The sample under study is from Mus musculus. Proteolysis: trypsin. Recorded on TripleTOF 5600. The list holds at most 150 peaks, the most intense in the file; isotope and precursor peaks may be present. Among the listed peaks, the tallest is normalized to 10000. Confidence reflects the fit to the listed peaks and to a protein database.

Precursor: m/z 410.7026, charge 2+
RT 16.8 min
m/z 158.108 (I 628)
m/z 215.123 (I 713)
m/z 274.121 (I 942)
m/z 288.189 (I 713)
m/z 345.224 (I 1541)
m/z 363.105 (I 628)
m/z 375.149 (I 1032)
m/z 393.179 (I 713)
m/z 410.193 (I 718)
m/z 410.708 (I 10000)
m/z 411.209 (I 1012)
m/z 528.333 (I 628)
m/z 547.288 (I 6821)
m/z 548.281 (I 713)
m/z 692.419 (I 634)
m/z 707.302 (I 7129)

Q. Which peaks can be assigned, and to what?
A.
707.302,y6
547.288,y5
345.224,y3
274.121,b2

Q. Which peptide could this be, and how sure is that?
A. IC[Carbamidomethyl]SDIGR (98%)